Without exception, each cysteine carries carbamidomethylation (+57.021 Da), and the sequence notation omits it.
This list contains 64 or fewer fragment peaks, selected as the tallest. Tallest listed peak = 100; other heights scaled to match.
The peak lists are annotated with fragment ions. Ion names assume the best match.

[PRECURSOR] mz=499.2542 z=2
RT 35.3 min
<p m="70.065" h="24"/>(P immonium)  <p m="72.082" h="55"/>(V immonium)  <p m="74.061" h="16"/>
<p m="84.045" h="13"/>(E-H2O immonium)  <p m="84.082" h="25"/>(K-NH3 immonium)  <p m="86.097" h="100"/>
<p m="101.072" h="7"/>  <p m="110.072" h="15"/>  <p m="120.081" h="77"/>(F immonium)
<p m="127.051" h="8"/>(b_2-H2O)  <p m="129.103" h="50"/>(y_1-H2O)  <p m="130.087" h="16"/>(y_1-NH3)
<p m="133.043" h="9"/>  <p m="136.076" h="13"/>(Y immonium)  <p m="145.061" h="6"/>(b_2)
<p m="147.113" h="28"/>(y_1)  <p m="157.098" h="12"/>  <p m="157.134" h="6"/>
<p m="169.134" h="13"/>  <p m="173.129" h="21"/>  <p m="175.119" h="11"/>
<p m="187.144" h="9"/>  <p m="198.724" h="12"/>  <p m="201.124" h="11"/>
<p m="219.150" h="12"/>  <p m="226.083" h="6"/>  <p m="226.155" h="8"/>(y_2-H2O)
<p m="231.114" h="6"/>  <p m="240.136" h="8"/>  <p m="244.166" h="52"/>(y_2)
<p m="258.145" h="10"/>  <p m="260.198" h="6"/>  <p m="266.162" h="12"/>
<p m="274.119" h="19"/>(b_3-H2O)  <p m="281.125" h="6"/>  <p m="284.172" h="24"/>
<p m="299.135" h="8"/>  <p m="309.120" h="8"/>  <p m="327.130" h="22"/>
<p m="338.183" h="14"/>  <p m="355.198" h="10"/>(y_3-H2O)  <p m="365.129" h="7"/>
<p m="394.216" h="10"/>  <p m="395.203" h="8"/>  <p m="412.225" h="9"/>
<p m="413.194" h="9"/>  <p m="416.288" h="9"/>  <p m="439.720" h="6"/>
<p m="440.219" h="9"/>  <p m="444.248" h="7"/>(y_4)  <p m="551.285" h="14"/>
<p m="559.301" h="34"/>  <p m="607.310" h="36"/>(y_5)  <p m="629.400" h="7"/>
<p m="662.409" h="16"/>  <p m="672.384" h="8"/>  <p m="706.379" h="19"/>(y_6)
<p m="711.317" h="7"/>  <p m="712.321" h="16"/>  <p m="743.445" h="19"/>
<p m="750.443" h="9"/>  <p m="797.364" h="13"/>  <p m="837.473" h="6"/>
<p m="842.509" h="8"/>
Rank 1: GSFVYAEPK (0.99)
Calculated mass: 996.4916 Da
Error: +2.2 ppm
Explained intensity: 43%
Cleavages seen: 6 of 8
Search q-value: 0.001
Measured neutral mass: 996.494 Da

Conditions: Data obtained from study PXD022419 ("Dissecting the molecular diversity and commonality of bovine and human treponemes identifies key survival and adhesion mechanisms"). Sample details: organism: Treponema phagedenis; material: cell pellet. Peptides were generated by digestion with trypsin. Acquisition instrument: Q Exactive.